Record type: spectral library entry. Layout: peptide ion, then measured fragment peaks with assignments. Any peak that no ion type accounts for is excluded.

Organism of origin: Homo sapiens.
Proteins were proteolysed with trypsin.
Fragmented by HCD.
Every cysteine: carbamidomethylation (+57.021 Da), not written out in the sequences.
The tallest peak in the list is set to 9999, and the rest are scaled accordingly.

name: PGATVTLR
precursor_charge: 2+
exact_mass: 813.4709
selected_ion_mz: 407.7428
peak_mz: [717.4245, 699.4150, 660.4032, 642.3878, 589.3674, 571.3522, 488.3196, 471.2927, 398.7372, 389.2506, 372.2254, 327.1657, 309.1566, 288.2023, 271.1765, 230.1136, 226.1187, 212.1018, 198.1237, 175.1189, 158.0919, 155.0814, 129.0660, 127.0865, 101.0708, 86.0963]
RelativeIntensity: [9999, 519, 2641, 121, 2203, 134, 1065, 110, 304, 813, 341, 237, 384, 204, 262, 157, 1182, 134, 273, 1251, 189, 3088, 106, 1068, 109, 1919]
label: ["y7+", "y7-H2O+", "y6+", "y6-H2O+", "y5+", "y5-H2O+", "y4+", "y4-NH3+", "precursor-H2O++", "y3+", "y3-NH3+", "b4+", "b4-H2O+", "y2+", "y2-NH3+", "internal GAT", "b3+", "internal GAT-H2O", "a3+", "y1+", "y1-NH3+", "b2+", "internal GA", "a2+", "internal GA-CO", "imm(L/I)"]
ID confidence: very likely

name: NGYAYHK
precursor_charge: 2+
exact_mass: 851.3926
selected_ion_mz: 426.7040
peak_mz: [738.3581, 681.3347, 518.2728, 500.2657, 447.2354, 418.1893, 372.1672, 341.1741, 335.1358, 318.1078, 301.1295, 284.1717, 273.1323, 266.1611, 221.0926, 193.0973, 172.0718, 147.1129, 144.0768, 136.0758, 130.0865, 129.1023, 110.0713]
RelativeIntensity: [2873, 1736, 4196, 479, 1400, 1068, 1560, 497, 965, 511, 1550, 2727, 370, 1379, 392, 1160, 2364, 2866, 1606, 9999, 1734, 5766, 3982]
label: ["y6+", "y5+", "y4+", "y4-H2O+", "y3+", "precursor-NH3++", "internal AYH", "y5++", "b3+", "b3-NH3+", "internal YH", "y2+", "internal YH-CO", "y2-H2O+", "internal GY", "internal GY-CO", "b2+", "y1+", "a2+", "imm(Y)", "y1-NH3+", "y1-H2O+", "imm(H)"]
ID confidence: near certain

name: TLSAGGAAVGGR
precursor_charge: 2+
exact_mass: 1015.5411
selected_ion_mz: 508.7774
peak_mz: [802.4158, 715.3840, 644.3461, 587.3259, 530.3022, 459.2665, 388.2303, 302.1717, 294.1667, 289.1625, 284.1604, 257.1244, 215.1387, 201.1240, 187.1438, 175.1189, 173.1281, 159.0763, 143.0812, 131.0810, 115.0863]
RelativeIntensity: [9403, 2477, 4838, 1149, 670, 911, 659, 455, 594, 701, 714, 281, 2593, 237, 9999, 398, 188, 609, 595, 809, 645]
label: ["y10+", "y9+", "y8+", "y7+", "y6+", "y5+", "y4+", "b3+", "y7++", "y3+", "b3-H2O+", "internal AGGA", "b2+", "internal LS", "a2+", "y1+", "internal LS-CO", "internal SA", "internal AA", "internal SA-CO", "internal AA-CO"]
ID confidence: near certain

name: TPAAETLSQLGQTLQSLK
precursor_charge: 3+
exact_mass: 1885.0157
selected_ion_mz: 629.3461
peak_mz: [987.5908, 899.4376, 881.4324, 874.5004, 857.4775, 856.4874, 817.4755, 800.4570, 771.3795, 753.3838, 689.4222, 684.3562, 666.3464, 656.3632, 588.3688, 571.2716, 553.2597, 475.2854, 470.2285, 458.2614, 452.2163, 400.2336, 369.1755, 347.2278, 341.1805, 299.1715, 270.1441, 260.1974, 242.1497, 240.1343, 216.0986, 215.1387, 199.1081, 186.0860, 171.1133]
RelativeIntensity: [2125, 1929, 1473, 9999, 1351, 1202, 1748, 964, 1155, 2033, 4160, 2376, 2406, 695, 2531, 4475, 2198, 1306, 2405, 893, 978, 900, 1907, 2829, 814, 655, 947, 779, 748, 983, 1385, 720, 748, 906, 993]
label: ["y9+", "b9+", "b9-H2O+", "y8+", "y8-NH3+", "y8-H2O+", "y7+", "y7-NH3+", "b8+", "b8-H2O+", "y6+", "b7+", "b7-H2O+", "a7+", "y5+", "b6+", "b6-H2O+", "y4+", "b5+", "y4-NH3+", "b5-H2O+", "y7-H2O++", "internal PAAE", "y3+", "b4+", "internal QLG", "b3+", "y2+", "a3+", "internal PAA", "internal SQ", "internal TL", "b2+", "internal GQ", "a2+"]
ID confidence: near certain

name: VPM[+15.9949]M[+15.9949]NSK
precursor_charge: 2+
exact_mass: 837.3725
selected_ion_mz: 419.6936
peak_mz: [739.3140, 675.3116, 642.2573, 578.2629, 495.2221, 387.6950, 370.1594, 361.1551, 348.1899, 338.1605, 245.0952, 234.1448, 197.1284, 169.1343, 147.1131, 130.0863, 129.1025, 101.1073]
RelativeIntensity: [1625, 1991, 1197, 1166, 585, 503, 9999, 327, 270, 7109, 413, 224, 276, 624, 575, 348, 1028, 177]
label: ["y6+", "y6-CH4SO+", "y5+", "y5-CH4SO+", "y4+", "precursor-CH4SO++", "y6++", "y6-H2O++", "y3+", "y6-CH4SO++", "internal PM[+15.9949]", "y2+", "b2+", "a2+", "y1+", "y1-NH3+", "y1-H2O+", "imm(K)"]
ID confidence: near certain

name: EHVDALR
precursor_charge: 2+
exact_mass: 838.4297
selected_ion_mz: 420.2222
peak_mz: [573.3354, 474.2672, 366.1767, 359.2402, 271.1774, 267.1090, 239.1138, 175.1188, 158.0921, 112.0871, 110.0712, 102.0549]
RelativeIntensity: [9999, 3937, 865, 4130, 657, 9704, 2888, 7932, 1767, 917, 2880, 2552]
label: ["y5+", "y4+", "b3+", "y3+", "y2-NH3+", "b2+", "a2+", "y1+", "y1-NH3+", "imm(R-NH3)", "imm(H)", "a1+"]
ID confidence: very likely